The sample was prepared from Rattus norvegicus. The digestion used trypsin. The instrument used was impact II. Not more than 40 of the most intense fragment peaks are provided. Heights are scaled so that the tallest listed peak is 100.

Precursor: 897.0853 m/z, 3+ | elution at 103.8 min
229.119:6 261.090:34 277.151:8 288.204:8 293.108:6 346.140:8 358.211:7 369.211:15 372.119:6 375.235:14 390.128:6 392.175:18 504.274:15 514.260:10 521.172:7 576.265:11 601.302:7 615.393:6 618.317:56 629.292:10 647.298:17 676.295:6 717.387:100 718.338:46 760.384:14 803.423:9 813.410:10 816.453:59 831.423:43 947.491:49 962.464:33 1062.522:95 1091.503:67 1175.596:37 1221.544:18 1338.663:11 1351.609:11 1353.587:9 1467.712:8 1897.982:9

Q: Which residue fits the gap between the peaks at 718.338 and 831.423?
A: The match is leucine or isoleucine (L/I): gap 113.085, residue mass 113.084.

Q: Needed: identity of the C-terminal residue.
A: Arginine [R].

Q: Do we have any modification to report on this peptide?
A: No, nothing to report.

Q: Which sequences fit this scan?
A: APVTYDALMEMEYLDMVVNESLR
ID confidence: confident
Other possibilities: none in contention

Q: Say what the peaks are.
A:
288.204 → y2
375.235 → y3
504.274 → y4
618.317 → y5
717.387 → y6
816.453 → y7
947.491 → y8
1062.522 → y9
1175.596 → y10
1338.663 → y11
1467.712 → y12
369.211 → b4
647.298 → b6
718.338 → b7
831.423 → b8
962.464 → b9
1091.503 → b10
358.211 → y3-17
514.260 → b5-18
629.292 → b6-18
813.410 → b8-18
803.423 → a8
229.119 → internal-LD
261.090 → internal-ME
346.140 → internal-DMV
372.119 → internal-EME-18
390.128 → internal-EME
521.172 → internal-MEME
576.265 → internal-PVTYD

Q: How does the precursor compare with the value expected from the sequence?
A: -5.4 ppm, based on a calculated m/z of 897.0901.